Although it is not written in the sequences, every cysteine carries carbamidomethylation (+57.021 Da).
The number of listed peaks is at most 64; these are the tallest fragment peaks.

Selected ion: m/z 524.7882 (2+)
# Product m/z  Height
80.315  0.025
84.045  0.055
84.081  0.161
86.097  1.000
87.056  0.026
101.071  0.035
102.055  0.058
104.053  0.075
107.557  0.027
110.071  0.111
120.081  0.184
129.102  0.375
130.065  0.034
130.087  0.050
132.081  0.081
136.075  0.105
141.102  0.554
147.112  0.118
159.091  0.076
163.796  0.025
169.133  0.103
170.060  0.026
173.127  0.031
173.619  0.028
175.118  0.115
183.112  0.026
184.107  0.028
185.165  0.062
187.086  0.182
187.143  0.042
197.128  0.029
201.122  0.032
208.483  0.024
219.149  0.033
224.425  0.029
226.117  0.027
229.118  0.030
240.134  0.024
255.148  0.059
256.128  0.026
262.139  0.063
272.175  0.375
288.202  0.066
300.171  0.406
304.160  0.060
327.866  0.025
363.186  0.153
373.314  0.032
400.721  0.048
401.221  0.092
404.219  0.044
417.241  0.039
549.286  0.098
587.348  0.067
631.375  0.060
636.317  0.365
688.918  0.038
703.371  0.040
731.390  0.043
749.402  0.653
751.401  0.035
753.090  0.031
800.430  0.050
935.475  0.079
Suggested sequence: LWISSVTDK (prob. 99%)
Modified residues: none; Formula: C48H77N11O15; Calculated monoisotopic mass: 1047.5601 Da; Bond coverage: 7 of 8; From protein: DNA topoisomerase 3 (topB, A0ABM5M4I6); Position in protein: 130-138; Stretches of unproven order: S5-V6
Matched peaks: {"84.081": "immonium K-17", "86.097": "immonium L/I", "129.102": "y1-18", "130.087": "y1-17", "147.112": "y1", "159.091": "immonium W", "173.127": "int(IS-28)", "183.112": "int(IS-18)", "201.122": "int(IS)", "262.139": "y2", "272.175": "a2", "300.171": "b2", "363.186": "y3", "549.286": "y5", "636.317": "y6", "731.390": "y7-18", "749.402": "y7", "935.475": "y8"}

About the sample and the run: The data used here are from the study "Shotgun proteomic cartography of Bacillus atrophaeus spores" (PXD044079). Sample: Bacillus atrophaeus ATCC 9372. Proteins were subjected to digestion with trypsin. Which instrument? Q Exactive HF.